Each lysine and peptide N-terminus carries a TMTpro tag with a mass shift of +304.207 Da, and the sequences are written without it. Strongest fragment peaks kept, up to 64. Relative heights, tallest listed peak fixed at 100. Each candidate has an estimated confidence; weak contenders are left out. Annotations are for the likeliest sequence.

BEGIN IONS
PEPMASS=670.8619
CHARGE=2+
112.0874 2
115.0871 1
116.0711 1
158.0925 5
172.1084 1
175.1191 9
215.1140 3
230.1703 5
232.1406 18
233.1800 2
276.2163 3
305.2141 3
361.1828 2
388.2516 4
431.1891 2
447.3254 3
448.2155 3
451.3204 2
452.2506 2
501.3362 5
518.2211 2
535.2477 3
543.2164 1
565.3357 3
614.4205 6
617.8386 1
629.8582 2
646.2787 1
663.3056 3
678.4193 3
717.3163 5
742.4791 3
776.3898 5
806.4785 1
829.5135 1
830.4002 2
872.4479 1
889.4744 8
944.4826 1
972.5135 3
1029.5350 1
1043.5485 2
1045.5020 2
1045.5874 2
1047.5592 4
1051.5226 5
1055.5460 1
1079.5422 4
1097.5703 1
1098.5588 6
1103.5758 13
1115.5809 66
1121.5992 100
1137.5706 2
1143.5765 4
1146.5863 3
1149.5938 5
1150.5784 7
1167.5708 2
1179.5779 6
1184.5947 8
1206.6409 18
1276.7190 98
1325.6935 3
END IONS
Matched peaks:
  175.1191 y1
  232.1406 y2
  361.1828 y3
  448.2155 y4
  535.2477 y5
  663.3056 y6
  776.3898 y7
  889.4744 y8
  452.2506 b1
  565.3357 b2
  678.4193 b3
  806.4785 b4
  158.0925 y1-NH3
  215.1140 y2-NH3
  431.1891 y4-NH3
  518.2211 y5-NH3
  646.2787 y6-NH3
  872.4479 y8-NH3
  501.3362 b2-CH4SO
  614.4205 b3-CH4SO
  742.4791 b4-CH4SO
  829.5135 b5-CH4SO
  1045.5874 b7-CH4SO
  112.0874 imm R-NH3
  305.2141 tag ion
Sequence: M(+15.99)LLQSSEGR - 99%
Formula: C49[13C]7H98N14[15N]2O19S | Calculated monoisotopic mass: 1339.7090 Da | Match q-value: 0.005 | From protein: U5 small nuclear ribonucleoprotein 200 kDa helicase (SNRNP200, O75643) | Protein positions: 1367-1375 | Organism: Homo sapiens | Measured neutral mass: 1339.709 Da

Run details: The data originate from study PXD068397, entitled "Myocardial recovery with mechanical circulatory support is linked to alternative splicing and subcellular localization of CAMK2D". Species: Homo sapiens. Proteolytic enzyme: trypsin. Spectra were acquired on Q Exactive HF-X. Fragments with a clear isotope pattern were recalculated as singly charged ions.